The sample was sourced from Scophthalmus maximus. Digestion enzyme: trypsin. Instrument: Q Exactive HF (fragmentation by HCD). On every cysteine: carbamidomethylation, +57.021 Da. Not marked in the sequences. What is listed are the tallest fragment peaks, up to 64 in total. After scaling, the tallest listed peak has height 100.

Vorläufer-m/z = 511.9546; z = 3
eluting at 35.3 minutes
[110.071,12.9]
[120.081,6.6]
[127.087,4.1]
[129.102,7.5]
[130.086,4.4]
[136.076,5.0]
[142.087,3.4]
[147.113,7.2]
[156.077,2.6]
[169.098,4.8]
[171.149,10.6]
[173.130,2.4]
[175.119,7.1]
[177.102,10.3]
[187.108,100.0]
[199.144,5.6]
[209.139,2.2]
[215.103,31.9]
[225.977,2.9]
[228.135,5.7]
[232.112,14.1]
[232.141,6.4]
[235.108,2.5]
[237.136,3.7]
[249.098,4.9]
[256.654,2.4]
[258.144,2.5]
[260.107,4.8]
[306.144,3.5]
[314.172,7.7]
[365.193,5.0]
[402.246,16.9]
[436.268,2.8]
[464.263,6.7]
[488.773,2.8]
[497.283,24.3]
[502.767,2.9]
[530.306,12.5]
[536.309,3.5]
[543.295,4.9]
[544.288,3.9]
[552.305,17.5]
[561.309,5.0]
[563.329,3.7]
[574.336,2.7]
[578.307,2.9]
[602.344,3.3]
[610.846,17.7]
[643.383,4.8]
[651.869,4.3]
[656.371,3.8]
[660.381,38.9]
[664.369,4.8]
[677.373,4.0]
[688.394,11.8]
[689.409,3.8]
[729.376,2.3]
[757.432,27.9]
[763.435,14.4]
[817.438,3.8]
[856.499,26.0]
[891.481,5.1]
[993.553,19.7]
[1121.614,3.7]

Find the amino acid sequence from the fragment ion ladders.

With a charge of 3+, the precursor at m/z 511.9546 amounts to 1532.842 Da as a neutral molecule.

Take water plus a proton (19.018) as the start and read the y series from the C-terminus:
y1 175.119: +156.101 = R
y2 232.141: +57.022 = G
y4 402.246: +170.105 = a mass that would fit A + V, or G + L/I
y5 530.306: +128.060 = Q
y6 643.383: +113.077 = L/I
y7 757.432: +114.049 = N
y8 856.499: +99.067 = V
y9 993.553: +137.054 = H
y10 1121.614: +128.061 = Q
Going from the last y ion to the whole peptide (MH+): 412.24 = an unresolved gap

b ions read from the N-terminal end; the starting point is a proton (1.007):
b2 215.103: +214.096 = a mass that would fit D + V
b3 314.172: +99.069 = V
b(n) 891.481: +577.309 = an unresolved gap

Given the precursor mass, the b ion at 314.172 and the y ion at 1121.614 break bonds that are 99.07 apart: V

Together the steps give <214.096>VVQHVNLQ<170.105>GR, with each open stretch written as its mass. L = Leu or Ile.

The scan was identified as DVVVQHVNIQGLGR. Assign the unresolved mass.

DV weighs 214.095, for the gap of 214.096.
GL weighs 170.106, for the gap of 170.105.
Calculated mass 1532.842 Da; observed 1532.842 Da.

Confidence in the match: firm, 99%
Fragment annotation:
immonium H: 110.071
internal-VV-CO: 171.149
y1: 175.119
a2: 187.108
internal-VV: 199.144
internal-HV-CO: 209.139
b2: 215.103
internal-VQ: 228.135
y2: 232.141
internal-HV: 237.136
b3: 314.172
internal-VQH: 365.193
y4: 402.246
internal-VVQH: 464.263
y9-NH3^2: 488.773
y9^2: 497.283
y5: 530.306
y10^2: 561.309
y11^2: 610.846
y6: 643.383
b12^2: 651.869
y12^2: 660.381
y7: 757.432
y8: 856.499
b8: 891.481
y9: 993.553
y10: 1121.614